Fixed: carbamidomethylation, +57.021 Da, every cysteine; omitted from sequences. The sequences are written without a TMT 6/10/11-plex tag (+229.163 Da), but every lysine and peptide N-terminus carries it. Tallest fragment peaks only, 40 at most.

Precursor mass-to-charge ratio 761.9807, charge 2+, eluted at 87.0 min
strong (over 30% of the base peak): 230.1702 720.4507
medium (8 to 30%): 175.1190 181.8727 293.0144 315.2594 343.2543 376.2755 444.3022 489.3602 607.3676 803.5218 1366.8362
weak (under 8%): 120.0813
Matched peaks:
230.17 → whole tag
315.26 → a1
343.25 → b1
376.28 → y1
444.30 → b2
489.36 → y2
607.37 → b3
720.45 → b4
803.52 → y5
First choice: LTYLSQVLK (high, 99%)
Modifications: only the fixed ones | Elemental formula: C66[13C]8H125N13[15N]2O18 | Mass error: -4.4 ppm | Backbone bonds with an ion: 6 of 8 | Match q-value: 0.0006 | Observed mass: 1521.947 Da | Stretches of unproven order: S5-V7

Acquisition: organism=Danio rerio. Experimental condition: material: liver; time: 21 days exposure. The digest was prepared with trypsin. Data acquired on Q Exactive.